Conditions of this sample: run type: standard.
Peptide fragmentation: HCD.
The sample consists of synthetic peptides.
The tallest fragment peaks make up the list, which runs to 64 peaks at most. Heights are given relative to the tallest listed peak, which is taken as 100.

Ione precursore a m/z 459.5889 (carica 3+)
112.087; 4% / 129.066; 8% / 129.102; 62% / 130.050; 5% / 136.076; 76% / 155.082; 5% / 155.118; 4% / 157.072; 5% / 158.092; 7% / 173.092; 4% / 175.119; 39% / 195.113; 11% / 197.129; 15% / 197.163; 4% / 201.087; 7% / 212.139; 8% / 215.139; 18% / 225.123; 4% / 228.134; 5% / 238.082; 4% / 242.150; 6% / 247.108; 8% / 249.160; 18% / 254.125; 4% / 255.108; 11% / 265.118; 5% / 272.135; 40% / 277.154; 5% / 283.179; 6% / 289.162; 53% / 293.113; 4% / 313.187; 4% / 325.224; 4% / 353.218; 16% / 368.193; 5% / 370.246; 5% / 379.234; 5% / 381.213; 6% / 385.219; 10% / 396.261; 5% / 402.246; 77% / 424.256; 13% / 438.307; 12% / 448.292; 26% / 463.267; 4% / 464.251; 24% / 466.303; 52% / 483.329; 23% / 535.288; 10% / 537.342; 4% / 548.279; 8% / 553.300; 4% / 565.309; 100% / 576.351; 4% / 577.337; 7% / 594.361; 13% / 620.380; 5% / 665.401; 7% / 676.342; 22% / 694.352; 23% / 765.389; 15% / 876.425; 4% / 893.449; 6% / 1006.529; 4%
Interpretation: EIKIQAEYINR
P(correct): 0.99
Elemental formula: C61H101N17O19
Calculated monoisotopic mass: 1375.7460 Da
Error: -0.8 ppm
Matched intensity: 70%
Cleavages seen: 8 of 10
Ions assigned:
112.087; 4% "imm R-NH3" / 129.066; 8% "unassigned" / 129.102; 62% "unassigned" / 130.050; 5% "unassigned" / 136.076; 76% "imm Y" / 155.082; 5% "unassigned" / 155.118; 4% "unassigned" / 157.072; 5% "unassigned" / 158.092; 7% "y1-NH3" / 173.092; 4% "int. AE-CO" / 175.119; 39% "y1" / 195.113; 11% "unassigned" / 197.129; 15% "unassigned" / 197.163; 4% "unassigned" / 201.087; 7% "int. AE" / 212.139; 8% "unassigned" / 215.139; 18% "a2" / 225.123; 4% "b2-H2O" / 228.134; 5% "int. IN" / 238.082; 4% "unassigned" / 242.150; 6% "int. IQ" / 247.108; 8% "unassigned" / 249.160; 18% "int. YI-CO" / 254.125; 4% "unassigned" / 255.108; 11% "unassigned" / 265.118; 5% "int. EY-CO" / 272.135; 40% "y2-NH3" / 277.154; 5% "int. YI" / 283.179; 6% "unassigned" / 289.162; 53% "y2" / 293.113; 4% "int. EY" / 313.187; 4% "int. IQA" / 325.224; 4% "unassigned" / 353.218; 16% "b3-H2O" / 368.193; 5% "unassigned" / 370.246; 5% "int. KIQ" / 379.234; 5% "unassigned" / 381.213; 6% "unassigned" / 385.219; 10% "y3-NH3" / 396.261; 5% "unassigned" / 402.246; 77% "y3" / 424.256; 13% "unassigned" / 438.307; 12% "unassigned" / 448.292; 26% "unassigned" / 463.267; 4% "unassigned" / 464.251; 24% "unassigned" / 466.303; 52% "b4-H2O" / 483.329; 23% "int. IKIQ" / 535.288; 10% "unassigned" / 537.342; 4% "unassigned" / 548.279; 8% "y4-NH3" / 553.300; 4% "unassigned" / 565.309; 100% "y4" / 576.351; 4% "unassigned" / 577.337; 7% "unassigned" / 594.361; 13% "b5-H2O" / 620.380; 5% "unassigned" / 665.401; 7% "b6-H2O" / 676.342; 22% "y5-H2O" / 694.352; 23% "y5" / 765.389; 15% "y6" / 876.425; 4% "y7-NH3" / 893.449; 6% "y7" / 1006.529; 4% "y8"